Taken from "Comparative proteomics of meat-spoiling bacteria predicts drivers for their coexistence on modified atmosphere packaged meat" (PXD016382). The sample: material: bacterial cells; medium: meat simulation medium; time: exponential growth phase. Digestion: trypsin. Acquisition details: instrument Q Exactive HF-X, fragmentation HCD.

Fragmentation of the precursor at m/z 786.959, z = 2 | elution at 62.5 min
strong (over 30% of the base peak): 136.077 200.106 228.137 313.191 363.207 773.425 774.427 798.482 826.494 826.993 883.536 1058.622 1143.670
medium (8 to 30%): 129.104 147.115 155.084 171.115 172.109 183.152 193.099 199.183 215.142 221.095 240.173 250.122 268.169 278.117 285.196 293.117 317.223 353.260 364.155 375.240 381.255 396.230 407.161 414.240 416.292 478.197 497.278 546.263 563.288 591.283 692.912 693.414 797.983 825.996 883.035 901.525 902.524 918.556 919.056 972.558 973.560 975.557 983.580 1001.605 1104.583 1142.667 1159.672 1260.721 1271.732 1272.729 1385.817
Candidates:
1) [Carbamyl]-GVLTTGTEIEIVGLK, 85%
2) something unlisted, 15%
PTMs: carbamylation on the N-terminus | Calculated monoisotopic mass: 1571.8770 Da | Intensity explained: 24% | Cleavages seen: 8 of 14 | Precursor neutral mass: 1571.903 Da
Fragment annotation: 200.106 b2+, 313.191 b3+, 1058.622 y10+, 1159.672 y11+, 1260.721 y12+, 129.104 y1-H2O+, 396.230 b4-H2O+, 317.223 y3+, 414.240 b4+, 497.278 b5-H2O+, 416.292 y4+, 285.196 a3+, 172.109 a2+, 147.115 y1+, 1001.605 y9+